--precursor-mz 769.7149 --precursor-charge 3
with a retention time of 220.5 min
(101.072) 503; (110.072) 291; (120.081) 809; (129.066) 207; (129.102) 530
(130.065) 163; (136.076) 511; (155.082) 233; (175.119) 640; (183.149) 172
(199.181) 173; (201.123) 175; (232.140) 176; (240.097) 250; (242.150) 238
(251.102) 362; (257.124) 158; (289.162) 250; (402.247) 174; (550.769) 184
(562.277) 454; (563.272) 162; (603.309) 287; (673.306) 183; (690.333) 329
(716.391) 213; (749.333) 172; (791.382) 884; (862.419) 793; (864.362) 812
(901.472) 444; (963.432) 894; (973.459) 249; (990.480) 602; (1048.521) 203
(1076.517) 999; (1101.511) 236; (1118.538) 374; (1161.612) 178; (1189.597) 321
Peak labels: 175.119 y1, 289.162 y2, 402.247 y3, 562.277 y4, 690.333 y5, 791.382 y6, 862.419 y7, 990.480 y8, 1118.538 y9, 749.333 b6, 864.362 b7, 963.432 b8, 1076.517 b9, 1189.597 b10, 673.306 y5-NH3, 973.459 y8-NH3, 1101.511 y9-NH3, 550.769 y9-H2O++, 251.102 a2, 1048.521 a9, 1161.612 a10, 129.066 int AG, 242.150 int IQ, 257.124 int QQ, 101.072 Imm-Q, 136.076 Imm-Y
Best candidate: N(+0.98)YAGRWDVLIQQATQC(+57.02)LNR, 0.99
Modified residues: deamidation on N1 and carbamidomethylation on C16
Mass error: +0.1 ppm
Protein match: Heterogeneous nuclear ribonucleoprotein U-like protein 1 (HNRNPUL1, Q9BUJ2)
Residues: 472-490

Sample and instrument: The origin of the sample is Homo sapiens. Sample details: material: peripheral blood mononuclear cells; treatment: inflammatory stimulation plus dexamethasone; extract: nuclear proteins; method: Q Exactive LC-MS/MS. Proteins were cut into peptides with trypsin. MS2 fragmentation method: HCD.